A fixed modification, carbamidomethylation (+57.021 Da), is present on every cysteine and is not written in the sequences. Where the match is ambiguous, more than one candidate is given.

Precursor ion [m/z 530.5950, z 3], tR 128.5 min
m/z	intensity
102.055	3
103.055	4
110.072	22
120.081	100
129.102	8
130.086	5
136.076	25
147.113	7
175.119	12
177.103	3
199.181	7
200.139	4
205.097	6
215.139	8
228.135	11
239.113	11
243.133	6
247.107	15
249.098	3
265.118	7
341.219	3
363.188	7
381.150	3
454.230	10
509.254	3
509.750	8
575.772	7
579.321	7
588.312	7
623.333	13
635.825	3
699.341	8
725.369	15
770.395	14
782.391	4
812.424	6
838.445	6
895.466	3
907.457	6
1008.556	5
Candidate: FGDDGFLIHLDNAR
Match probability: 90%
Modified residues: none | Elemental formula: C71H104N20O22 | Theoretical neutral mass: 1588.7634 Da | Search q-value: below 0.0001 | Stretches of unproven order: F1-G2, D4-L7, L10-A13
Assigned peaks:
* 110.072 = imm. H
* 120.081 = imm. F
* 175.119 = y1
* 177.103 = a2
* 205.097 = b2
* 363.188 = y6 2+
* 588.312 = y5
* 635.825 = y11 2+
* 725.369 = y6
* 838.445 = y7

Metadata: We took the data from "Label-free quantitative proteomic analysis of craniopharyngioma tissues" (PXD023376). The biological source of the sample is Homo sapiens. Recorded for this sample: material: tumor tissue; clinical group: papillary craniopharyngioma. The sample was digested using trypsin. The instrument in this experiment was Q Exactive Plus; ions were fragmented by HCD.